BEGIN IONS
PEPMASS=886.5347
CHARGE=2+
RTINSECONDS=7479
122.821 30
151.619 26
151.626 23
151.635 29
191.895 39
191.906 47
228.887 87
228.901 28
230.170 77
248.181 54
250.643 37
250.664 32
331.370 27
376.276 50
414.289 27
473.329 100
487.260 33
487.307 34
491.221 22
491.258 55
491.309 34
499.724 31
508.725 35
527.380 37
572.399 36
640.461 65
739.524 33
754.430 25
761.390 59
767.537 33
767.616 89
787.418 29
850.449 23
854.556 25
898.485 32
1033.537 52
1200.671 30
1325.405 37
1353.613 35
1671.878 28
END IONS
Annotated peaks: 376.276 y1 +K[TMT6plex], 473.329 y2 +P, 572.399 y3 +V, 1033.537 y8, 414.289 b2 +[TMT6plex]-IA, 527.380 b3 +I, 640.461 b4 +L, 739.524 b5 +V, 854.556 b6 +D, 1200.671 b10, 230.170 tag ion
Leading candidate: [TMT6plex]-IAILVDSGSDVPK[TMT6plex]
Assignment confidence: 99%
Also possible: nothing close
Monoisotopic mass: 1771.0497 Da
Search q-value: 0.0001
Neutral mass: 1771.055 Da
Order taken from the database: I1-A2, S7-D10

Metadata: Species: Lacticaseibacillus rhamnosus. Conditions of this sample: strain: BS-Pro-8 (KCTC 15876BP); material: bacterial vesicles (extracellular vesicles and cell-derived vesicles, pooled); method: TMT 6-plex, nano-LC C18, Orbitrap Exploris 480; tmt channels: extracellular vesicles and cell-derived vesicles. The proteins were cleaved with trypsin. These are HCD spectra.